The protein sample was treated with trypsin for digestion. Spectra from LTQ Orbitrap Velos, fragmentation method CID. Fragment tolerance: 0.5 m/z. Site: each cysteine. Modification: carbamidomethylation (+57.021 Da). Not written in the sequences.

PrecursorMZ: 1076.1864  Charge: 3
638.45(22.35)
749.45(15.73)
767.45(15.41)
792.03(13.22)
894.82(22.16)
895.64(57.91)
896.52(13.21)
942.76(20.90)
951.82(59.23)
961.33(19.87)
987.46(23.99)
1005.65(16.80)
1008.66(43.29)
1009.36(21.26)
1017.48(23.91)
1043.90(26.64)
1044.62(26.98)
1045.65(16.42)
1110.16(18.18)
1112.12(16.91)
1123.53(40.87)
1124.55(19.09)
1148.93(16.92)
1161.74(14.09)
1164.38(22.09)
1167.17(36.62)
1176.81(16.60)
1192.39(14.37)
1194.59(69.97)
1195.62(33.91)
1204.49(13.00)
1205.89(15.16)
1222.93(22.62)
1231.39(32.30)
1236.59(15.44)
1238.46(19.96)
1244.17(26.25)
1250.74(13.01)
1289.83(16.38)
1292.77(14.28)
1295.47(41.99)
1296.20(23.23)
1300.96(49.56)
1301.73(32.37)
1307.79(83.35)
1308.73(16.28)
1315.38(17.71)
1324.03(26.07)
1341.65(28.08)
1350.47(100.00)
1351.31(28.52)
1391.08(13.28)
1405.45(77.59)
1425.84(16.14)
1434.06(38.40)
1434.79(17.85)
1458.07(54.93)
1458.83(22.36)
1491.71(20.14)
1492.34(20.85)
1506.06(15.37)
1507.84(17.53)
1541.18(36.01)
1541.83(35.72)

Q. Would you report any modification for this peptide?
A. Modifications to report: none.

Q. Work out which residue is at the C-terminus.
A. K = lysine.

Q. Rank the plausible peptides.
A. ALQSQVNTYSDFHDISILADLEQGYGDVK
Confidence: confident, 99%

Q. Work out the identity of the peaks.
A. 1350.47 y24^2; 1307.79 y12; 1405.45 b25^2; 1194.59 y11; 951.82 b17-H2O^2; 895.64 y8; 1458.07 y26^2; 1300.96 y23^2; 1008.66 y9; 1295.47 b23^2; 1123.53 y10; 1434.06 b26^2; 1541.18 b28^2; 1195.62 y11 isotope; 1231.39 b22^2; 1324.03 b24^2; 1017.48 b18^2; 638.45 y6; 1491.71 b13; 1124.55 y10 isotope; 1110.16 b20^2; 1507.84 y14; 1005.65 b9; 1289.83 y12-H2O; 1308.73 y12 isotope; 749.45 y7-NH3; 896.52 y8 isotope

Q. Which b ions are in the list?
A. b9, b13, b18, b20, b22, b23, b24, b25, b26 and b28.

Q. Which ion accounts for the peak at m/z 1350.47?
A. At m/z 1350.47 the ion is y24^2, which denotes the last 24 residues (VNTYSDFHDISILADLEQGYGDVK), charge 2+.